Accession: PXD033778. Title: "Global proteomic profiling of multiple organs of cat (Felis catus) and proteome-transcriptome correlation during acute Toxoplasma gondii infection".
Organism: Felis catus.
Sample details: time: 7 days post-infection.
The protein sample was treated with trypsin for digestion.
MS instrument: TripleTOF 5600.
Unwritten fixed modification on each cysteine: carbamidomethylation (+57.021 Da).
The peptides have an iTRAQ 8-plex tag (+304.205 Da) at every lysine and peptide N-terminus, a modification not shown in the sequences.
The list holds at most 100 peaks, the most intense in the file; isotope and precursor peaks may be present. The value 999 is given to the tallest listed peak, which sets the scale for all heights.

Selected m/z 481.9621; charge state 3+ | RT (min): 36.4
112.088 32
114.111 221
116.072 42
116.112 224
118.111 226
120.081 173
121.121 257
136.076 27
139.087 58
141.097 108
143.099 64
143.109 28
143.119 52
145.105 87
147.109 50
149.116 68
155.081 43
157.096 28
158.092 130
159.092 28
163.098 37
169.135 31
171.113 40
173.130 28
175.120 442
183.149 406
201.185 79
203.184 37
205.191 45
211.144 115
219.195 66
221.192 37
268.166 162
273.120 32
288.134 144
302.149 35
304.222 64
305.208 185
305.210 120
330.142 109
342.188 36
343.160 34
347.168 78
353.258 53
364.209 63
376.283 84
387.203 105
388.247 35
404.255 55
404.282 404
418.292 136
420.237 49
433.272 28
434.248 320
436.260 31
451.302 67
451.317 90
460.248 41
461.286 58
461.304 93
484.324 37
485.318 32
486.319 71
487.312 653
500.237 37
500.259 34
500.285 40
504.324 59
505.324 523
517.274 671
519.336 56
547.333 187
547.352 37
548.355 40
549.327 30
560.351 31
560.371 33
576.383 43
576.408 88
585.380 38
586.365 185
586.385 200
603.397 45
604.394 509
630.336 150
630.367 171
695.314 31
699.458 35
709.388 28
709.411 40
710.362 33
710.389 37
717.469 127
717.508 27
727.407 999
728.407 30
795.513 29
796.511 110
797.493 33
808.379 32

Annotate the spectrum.
175.120: y1
347.168: y3
460.248: y4
517.274: y5
630.367: y6
727.407: y7
364.209: y7^2
404.282: b1
505.324: b2
604.394: b3
717.469: b4
158.092: y1-NH3
273.120: y2-NH3
330.142: y3-NH3
500.237: y5-NH3
709.388: y7-H2O
710.389: y7-NH3
461.286: y9-H2O^2
487.312: b2-H2O
586.385: b3-H2O
699.458: b4-H2O
796.511: b5-H2O
376.283: a1
576.408: a3
143.119: int(IG-CO)
171.113: int(IG)
183.149: int(IP-CO)
211.144: int(IP)
268.166: int(PIG)
343.160: int(GIGD)
112.088: immonium R-NH3
305.210: cleaved tag
114.111: reporter
116.112: reporter
118.111: reporter
121.121: reporter
728.407: y7 isotope

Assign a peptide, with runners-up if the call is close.
VTVIPIGIGDR, 99%

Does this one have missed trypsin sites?
Missed cleavages: none.

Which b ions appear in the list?
b1, b2, b3 and b4.

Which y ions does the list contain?
y1, y3, y4, y5, y6 and y7.

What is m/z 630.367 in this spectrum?
The m/z 630.367 peak is y6, meaning the last 6 residues (IGIGDR), charge 1+.